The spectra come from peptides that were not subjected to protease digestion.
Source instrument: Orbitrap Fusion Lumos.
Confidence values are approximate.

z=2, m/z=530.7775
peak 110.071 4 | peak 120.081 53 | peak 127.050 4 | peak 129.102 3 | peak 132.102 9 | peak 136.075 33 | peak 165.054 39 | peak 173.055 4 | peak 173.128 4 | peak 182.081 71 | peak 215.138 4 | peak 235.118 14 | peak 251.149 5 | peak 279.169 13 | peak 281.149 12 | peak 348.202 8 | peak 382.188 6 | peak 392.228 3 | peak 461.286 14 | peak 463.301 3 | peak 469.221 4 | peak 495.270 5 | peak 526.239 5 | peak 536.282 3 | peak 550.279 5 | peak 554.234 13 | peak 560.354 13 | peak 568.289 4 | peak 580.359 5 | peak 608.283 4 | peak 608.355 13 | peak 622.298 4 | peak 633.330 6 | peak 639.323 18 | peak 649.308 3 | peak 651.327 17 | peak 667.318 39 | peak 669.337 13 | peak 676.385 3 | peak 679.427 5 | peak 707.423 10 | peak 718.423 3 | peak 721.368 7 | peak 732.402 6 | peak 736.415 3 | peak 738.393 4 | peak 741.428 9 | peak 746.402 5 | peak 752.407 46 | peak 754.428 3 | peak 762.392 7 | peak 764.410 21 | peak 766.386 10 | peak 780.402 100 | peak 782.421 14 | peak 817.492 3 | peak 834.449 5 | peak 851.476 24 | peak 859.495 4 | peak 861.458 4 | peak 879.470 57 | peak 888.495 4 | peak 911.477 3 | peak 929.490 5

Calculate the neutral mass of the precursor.
That works out to 1059.540 Da: (m/z − 1.00728) × 2.

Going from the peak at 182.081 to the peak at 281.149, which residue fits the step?
Measured gap 99.068 versus residue mass 99.068: a match to valine (V).

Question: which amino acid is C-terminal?
Residue: tyrosine (Y).

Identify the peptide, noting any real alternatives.
GDFPHLLVY (confidence 99%)

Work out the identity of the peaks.
  780.402 b7
  182.081 y1
  879.470 b8
  120.081 immonium F
  752.407 a7
  667.318 b6
  136.075 immonium Y
  851.476 a8
  639.323 a6
  235.118 int PH
  461.286 int PHLL
  554.234 b5
  560.354 int PHLLV
  281.149 y2
  741.428 y6
  348.202 int PHL
  762.392 b7-H2O
  382.188 int FPH
  526.239 a5
  495.270 int FPHL
  251.149 int HL
  861.458 b8-H2O
  888.495 y7
  173.055 b2
  110.071 immonium H
  649.308 b6-H2O
  463.301 int HLLV